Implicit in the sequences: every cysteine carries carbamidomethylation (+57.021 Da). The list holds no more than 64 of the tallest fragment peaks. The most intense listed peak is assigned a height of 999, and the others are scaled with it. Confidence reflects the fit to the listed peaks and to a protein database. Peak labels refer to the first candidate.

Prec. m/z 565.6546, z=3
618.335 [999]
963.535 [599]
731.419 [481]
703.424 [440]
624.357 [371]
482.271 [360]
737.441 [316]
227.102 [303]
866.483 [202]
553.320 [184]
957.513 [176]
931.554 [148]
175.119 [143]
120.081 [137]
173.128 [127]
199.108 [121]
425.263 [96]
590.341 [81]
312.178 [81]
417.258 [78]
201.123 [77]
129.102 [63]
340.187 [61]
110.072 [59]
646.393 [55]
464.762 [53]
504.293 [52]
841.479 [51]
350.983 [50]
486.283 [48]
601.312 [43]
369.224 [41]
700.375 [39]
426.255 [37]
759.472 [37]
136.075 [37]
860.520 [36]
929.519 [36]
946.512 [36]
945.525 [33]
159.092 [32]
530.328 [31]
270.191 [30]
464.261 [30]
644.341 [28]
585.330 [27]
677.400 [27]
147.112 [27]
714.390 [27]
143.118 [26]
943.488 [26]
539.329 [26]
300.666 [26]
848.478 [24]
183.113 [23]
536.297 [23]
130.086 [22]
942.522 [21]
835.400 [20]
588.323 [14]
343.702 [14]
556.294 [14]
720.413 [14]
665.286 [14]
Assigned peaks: b5 (618.34), y8 (963.54), b6 (731.42), a6 (703.42), y5 (624.36), y8 2+ (482.27), y6 (737.44), int(PE) (227.10), y7 (866.48), y4 (553.32), b8 (957.51), y1 (175.12), imm F (120.08), int(PE-CO) (199.11), y3 (425.26), a5 (590.34), y2 (312.18), b3 (417.26), int(IPE) (340.19), imm H (110.07), b4 (504.29), b4-H2O (486.28), b5-NH3 (601.31), y6 2+ (369.22), a8 (929.52), y8-NH3 (946.51), y8-H2O (945.53), b2 (270.19), b6-NH3 (714.39), b5-H2O 2+ (300.67), y7-H2O (848.48), y4-NH3 (536.30), y6-NH3 (720.41)
Peptide call: RLFSNIPEIAQLHR as its M+1 isotope (90%)
Elemental formula: C76H124N24O20 | Explained intensity: 82% | Backbone bonds with an ion: 12 of 13 | Source protein: Pleckstrin homology domain-containing family G member 5 (PLEKHG5, O94827) | Taxon: Homo sapiens

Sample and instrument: Sampled organism(s): Homo sapiens. The peptide ions were fragmented by HCD.